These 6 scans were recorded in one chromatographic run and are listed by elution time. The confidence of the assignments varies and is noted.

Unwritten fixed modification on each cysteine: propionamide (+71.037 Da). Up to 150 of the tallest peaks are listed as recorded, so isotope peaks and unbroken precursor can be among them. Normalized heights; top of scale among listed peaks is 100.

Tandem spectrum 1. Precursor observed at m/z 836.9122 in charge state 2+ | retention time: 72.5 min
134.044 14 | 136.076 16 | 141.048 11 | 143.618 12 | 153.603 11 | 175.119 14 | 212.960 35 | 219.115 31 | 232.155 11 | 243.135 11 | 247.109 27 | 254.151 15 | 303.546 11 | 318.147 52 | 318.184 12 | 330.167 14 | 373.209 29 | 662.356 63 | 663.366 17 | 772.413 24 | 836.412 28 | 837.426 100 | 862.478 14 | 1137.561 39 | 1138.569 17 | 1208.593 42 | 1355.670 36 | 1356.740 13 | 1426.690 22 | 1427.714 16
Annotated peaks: 175.119 (y1), 662.356 (y5), 862.478 (y7), 1137.561 (y9), 1208.593 (y10), 1355.670 (y11), 1426.690 (y12), 247.109 (b2), 318.147 (b3), 254.151 (b3-CH4SO), 219.115 (a2), 136.076 (immonium Y), 1138.569 (y9 M+1)
Rank 1: M[Oxidation]VAFAGW[Dioxidation]SLPVQYR (0.85) / another sequence or form (0.15)
PTMs: oxidation on M1 and dioxidation on W7 | Monoisotopic mass: 1671.8079 Da | Protein match: Aminomethyltransferase, mitochondrial (AMT, P25285)

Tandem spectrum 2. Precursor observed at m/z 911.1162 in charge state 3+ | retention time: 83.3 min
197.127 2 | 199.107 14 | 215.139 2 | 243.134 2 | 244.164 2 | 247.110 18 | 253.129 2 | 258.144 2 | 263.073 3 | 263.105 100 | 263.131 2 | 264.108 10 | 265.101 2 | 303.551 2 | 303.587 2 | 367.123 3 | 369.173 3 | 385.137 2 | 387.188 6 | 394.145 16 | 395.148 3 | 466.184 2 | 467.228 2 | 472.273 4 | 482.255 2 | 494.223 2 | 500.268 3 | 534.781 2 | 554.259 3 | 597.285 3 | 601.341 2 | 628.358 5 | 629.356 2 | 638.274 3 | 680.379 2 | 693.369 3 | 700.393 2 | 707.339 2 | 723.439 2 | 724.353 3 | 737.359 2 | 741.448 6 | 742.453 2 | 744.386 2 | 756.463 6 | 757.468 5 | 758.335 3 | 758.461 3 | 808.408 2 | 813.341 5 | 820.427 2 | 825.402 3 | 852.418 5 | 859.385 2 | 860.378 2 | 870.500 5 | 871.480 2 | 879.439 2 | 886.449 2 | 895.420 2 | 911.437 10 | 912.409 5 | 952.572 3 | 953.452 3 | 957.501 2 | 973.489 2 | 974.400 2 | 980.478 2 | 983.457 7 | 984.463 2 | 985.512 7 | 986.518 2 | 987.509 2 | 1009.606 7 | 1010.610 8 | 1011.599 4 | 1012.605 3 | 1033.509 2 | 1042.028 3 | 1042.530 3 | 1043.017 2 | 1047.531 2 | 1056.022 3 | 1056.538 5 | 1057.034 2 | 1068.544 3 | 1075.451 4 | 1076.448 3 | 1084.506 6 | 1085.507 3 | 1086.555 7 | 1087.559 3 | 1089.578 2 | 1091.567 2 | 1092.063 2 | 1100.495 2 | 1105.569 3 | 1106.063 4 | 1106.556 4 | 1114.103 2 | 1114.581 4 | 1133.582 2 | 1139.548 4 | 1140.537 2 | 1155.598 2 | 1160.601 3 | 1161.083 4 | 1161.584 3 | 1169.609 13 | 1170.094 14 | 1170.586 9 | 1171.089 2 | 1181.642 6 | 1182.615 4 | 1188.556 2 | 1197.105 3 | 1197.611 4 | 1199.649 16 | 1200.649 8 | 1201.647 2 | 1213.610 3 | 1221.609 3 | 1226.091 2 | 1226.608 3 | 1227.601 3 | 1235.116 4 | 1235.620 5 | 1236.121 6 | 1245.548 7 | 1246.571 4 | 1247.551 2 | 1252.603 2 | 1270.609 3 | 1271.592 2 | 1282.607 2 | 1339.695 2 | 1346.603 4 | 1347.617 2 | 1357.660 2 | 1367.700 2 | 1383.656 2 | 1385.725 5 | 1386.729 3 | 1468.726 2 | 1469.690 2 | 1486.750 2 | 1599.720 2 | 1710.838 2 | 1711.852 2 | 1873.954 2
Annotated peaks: 263.105 (y2), 394.145 (y3), 758.335 (y6), 859.385 (y7), 974.400 (y8), 1075.451 (y9), 1188.556 (y10), 1245.548 (y11), 1346.603 (y12), 825.402 (y21³⁺), 258.144 (b3), 387.188 (b4), 500.268 (b5), 628.358 (b6), 741.448 (b7), 870.500 (b8), 985.512 (b9), 1086.555 (b10), 1199.649 (b11), 1385.725 (b12), 693.369 (b12²⁺), 1486.750 (b13), 987.509 (b18²⁺), 1056.022 (b19²⁺), 1105.569 (b20²⁺), 1169.609 (b21²⁺), 1235.116 (b22²⁺), 199.107 (y2-CH4SO), 1282.607 (y12-CH4SO), 369.173 (b4-H2O), 482.255 (b5-H2O), 723.439 (b7-H2O), 1068.544 (b10-H2O), 534.781 (b10-H2O²⁺), 1181.642 (b11-H2O), 1182.615 (b11-NH3), 1367.700 (b12-H2O), 820.427 (b15-NH3²⁺), 1160.601 (b21-H2O²⁺), 1161.083 (b21-NH3²⁺), 1226.091 (b22-H2O²⁺), 1226.608 (b22-NH3²⁺), 472.273 (a5), 197.127 (int TL-H2O), 215.139 (int TL), 243.134 (int EL), 264.108 (y2 M+1), 395.148 (y3 M+1), 629.356 (b6 M+1), 742.453 (b7 M+1), 986.518 (b9 M+1), 1076.448 (y9 M+1), 1087.559 (b10 M+1), 1106.063 (b20²⁺ M+1), 1106.556 (b20²⁺ M+2), 1161.584 (b21-NH3²⁺ M+1), 1200.649 (b11 M+1), 1201.647 (b11 M+2), 1235.620 (b22²⁺ M+1), 1236.121 (b22²⁺ M+2), 1347.617 (y12 M+1), 1386.729 (b12 M+1)
Rank 1: LGSELKLEDTLWTGLTDTHVQMPM[Oxidation] (0.90)
PTMs: oxidation on M24 | Monoisotopic mass: 2730.3245 Da | Protein match: 3-ketoacyl-CoA thiolase, mitochondrial (ACAA2, Q3T0R7)

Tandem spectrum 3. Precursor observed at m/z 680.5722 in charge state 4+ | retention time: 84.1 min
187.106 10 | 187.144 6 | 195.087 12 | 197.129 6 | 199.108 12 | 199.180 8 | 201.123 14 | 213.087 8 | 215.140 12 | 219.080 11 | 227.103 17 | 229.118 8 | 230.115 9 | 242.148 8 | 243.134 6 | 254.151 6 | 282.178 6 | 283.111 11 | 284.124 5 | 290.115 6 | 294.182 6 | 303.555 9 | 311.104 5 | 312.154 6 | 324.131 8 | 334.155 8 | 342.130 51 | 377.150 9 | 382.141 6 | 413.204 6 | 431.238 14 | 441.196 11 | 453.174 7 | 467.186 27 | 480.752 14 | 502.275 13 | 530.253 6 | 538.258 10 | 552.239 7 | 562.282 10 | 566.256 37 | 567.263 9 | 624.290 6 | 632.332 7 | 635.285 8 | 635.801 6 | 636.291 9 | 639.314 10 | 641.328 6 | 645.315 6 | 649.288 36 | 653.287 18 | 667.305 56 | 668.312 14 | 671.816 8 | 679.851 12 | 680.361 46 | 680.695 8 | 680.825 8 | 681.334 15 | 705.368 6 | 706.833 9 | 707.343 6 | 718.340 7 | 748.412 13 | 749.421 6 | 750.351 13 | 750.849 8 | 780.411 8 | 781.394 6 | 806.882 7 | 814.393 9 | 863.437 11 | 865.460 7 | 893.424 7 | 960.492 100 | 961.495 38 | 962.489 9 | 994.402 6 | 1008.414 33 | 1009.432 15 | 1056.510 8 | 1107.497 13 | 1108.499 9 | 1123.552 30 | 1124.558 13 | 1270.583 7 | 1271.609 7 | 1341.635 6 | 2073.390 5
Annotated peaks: 294.182 (y2), 431.238 (y3), 502.275 (y4), 748.412 (y6), 863.437 (y7), 960.492 (y8), 480.752 (y8²⁺), 1123.552 (y9), 562.282 (y9²⁺), 1270.583 (y10), 635.801 (y10²⁺), 1341.635 (y11), 706.833 (y12²⁺), 750.351 (y13²⁺), 806.882 (y14²⁺), 538.258 (y14³⁺), 195.087 (b2), 324.131 (b3), 467.186 (b4), 566.256 (b5), 667.305 (b6), 334.155 (b6²⁺), 1008.414 (b9), 1107.497 (b10), 649.288 (b6-H2O), 645.315 (b12-H2O²⁺), 199.108 (int TP), 201.123 (int VT), 213.087 (int PD), 215.140 (int E[Methyl]V-CO), 219.080 (int AM[Oxidation]), 227.103 (int PE), 230.115 (int SAA), 243.134 (int E[Methyl]V), 283.111 (int M[Oxidation]Y-CO), 290.115 (int AAM[Oxidation]), 311.104 (int M[Oxidation]Y), 312.154 (int PDV), 342.130 (int PED), 377.150 (int SAAM[Oxidation]), 382.141 (int AM[Oxidation]Y), 441.196 (int PEDV), 567.263 (b5 M+1), 668.312 (b6 M+1), 749.421 (y6 M+1), 750.849 (y13²⁺ M+1), 961.495 (y8 M+1), 1108.499 (b10 M+1), 1124.558 (y9 M+1)
Rank 1: HGEE[Methyl]VTPEDVLSAAM[Oxidation]YPDVFAHFK (0.75) / HGE[Methyl]EVTPEDVLSAAM[Oxidation]YPDVFAHFK (0.15)
Same sequence; the site is what is uncertain.
Protein match: Pyruvate carboxylase, mitochondrial (PC, Q29RK2)

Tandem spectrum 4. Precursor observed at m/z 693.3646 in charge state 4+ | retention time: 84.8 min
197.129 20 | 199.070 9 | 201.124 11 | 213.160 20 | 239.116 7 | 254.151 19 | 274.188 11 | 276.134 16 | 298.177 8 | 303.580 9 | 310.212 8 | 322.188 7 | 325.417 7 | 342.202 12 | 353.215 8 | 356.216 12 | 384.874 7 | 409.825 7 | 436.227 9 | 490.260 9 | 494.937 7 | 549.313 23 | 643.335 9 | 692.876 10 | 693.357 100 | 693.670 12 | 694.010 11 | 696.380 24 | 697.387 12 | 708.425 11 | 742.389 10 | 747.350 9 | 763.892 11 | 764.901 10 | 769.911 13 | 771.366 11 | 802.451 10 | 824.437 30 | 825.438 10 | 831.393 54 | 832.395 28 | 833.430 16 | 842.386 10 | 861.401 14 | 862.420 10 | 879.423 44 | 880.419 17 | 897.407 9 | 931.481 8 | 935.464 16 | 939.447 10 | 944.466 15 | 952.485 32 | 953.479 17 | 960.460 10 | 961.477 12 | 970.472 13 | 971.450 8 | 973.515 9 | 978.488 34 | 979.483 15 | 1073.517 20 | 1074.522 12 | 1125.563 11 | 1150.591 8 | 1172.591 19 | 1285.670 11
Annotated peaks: 831.393 (y7), 944.466 (y8), 1073.517 (y9), 1172.591 (y10), 1285.670 (y11), 643.335 (y11²⁺), 769.911 (y14²⁺), 213.160 (b2), 342.202 (b3), 771.366 (b8), 970.472 (b10), 254.151 (int GPV), 310.212 (int PVI), 832.395 (y7 M+1), 1074.522 (y9 M+1)
Rank 1: LVEM[Oxidation]GPAGAQFLGPVIVEIPHFGSMR selected as M+2 (0.85) / another sequence or form (0.15)
PTMs: oxidation on M4 | Monoisotopic mass: 2767.4190 Da | Protein match: Ankyrin 3 (ANK3, A0AAA9RXF1)

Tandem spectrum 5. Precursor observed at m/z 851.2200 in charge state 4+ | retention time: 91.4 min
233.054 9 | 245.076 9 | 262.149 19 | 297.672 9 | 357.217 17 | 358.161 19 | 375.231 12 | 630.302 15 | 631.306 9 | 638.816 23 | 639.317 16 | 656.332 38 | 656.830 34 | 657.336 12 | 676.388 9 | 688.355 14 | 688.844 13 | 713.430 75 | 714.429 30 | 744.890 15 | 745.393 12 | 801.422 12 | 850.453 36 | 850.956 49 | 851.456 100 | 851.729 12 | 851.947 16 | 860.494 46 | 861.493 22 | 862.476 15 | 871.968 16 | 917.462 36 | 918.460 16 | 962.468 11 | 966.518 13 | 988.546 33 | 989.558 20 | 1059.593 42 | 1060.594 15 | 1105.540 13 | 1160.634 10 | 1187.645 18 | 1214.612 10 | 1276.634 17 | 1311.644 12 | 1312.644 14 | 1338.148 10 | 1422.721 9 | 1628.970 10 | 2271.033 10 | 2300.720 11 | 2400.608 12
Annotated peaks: 988.546 (y7), 1059.593 (y8), 801.422 (y14²⁺), 688.355 (b12²⁺), 744.890 (b13²⁺), 745.393 (b13²⁺ M+1), 989.558 (y7 M+1), 1060.594 (y8 M+1)
Rank 1: VYFGRWLIEGGPLVVLLDVGASAWALERWK selected as M+1 (0.60) / another sequence or form (0.40)

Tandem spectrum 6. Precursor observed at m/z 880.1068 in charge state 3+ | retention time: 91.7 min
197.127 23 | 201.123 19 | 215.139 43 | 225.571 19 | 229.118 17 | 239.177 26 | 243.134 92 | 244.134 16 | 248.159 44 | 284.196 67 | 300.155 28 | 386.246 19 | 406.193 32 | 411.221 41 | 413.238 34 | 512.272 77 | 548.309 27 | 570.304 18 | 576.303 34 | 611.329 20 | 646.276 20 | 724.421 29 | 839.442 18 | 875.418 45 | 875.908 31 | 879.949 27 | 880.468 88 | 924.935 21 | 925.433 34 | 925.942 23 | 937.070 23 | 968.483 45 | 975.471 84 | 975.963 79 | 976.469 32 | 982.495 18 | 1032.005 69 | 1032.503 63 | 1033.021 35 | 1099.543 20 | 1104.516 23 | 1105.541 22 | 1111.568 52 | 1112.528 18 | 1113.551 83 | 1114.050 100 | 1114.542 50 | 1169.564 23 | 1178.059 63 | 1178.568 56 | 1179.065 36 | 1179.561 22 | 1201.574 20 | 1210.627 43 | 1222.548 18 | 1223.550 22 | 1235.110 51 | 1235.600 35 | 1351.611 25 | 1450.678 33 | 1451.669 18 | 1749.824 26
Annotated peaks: 248.159 (y2), 411.221 (y3), 512.272 (y4), 611.329 (y5), 724.421 (y6), 839.442 (y7), 968.483 (y8), 1099.543 (y9), 1351.611 (y11), 1450.678 (y12), 1749.824 (y15), 875.418 (y15²⁺), 924.935 (y16²⁺), 975.471 (y17²⁺), 1032.005 (y18²⁺), 1113.551 (y19²⁺), 1178.059 (y20²⁺), 284.196 (b3), 413.238 (b4), 576.303 (b5), 1104.516 (y19-H2O²⁺), 1169.564 (y20-NH3²⁺), 548.309 (a5), 197.127 (int LT-H2O), 201.123 (int TV), 215.139 (int LT), 229.118 (int EV), 243.134 (int LE), 300.155 (int VAE), 406.193 (int LEY), 925.433 (y16²⁺ M+1), 925.942 (y16²⁺ M+2), 1032.503 (y18²⁺ M+1), 1114.050 (y19²⁺ M+1), 1178.568 (y20²⁺ M+1), 1179.065 (y20²⁺ M+2), 1179.561 (y20²⁺ M+3)
Rank 1: GILEYLTVAEVVETMEDLVTYTK with a sodium ion in place of a proton (+21.982 Da); the site is not settled (0.90)

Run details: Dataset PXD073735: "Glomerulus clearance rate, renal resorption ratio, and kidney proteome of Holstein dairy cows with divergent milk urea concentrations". Taxon: Bos taurus. The sample: strain: German Holstein; material: kidney cortex and medulla; medium: total mixed ration, 15% crude protein. Enzyme: trypsin. Note that the instrument was Q Exactive HF.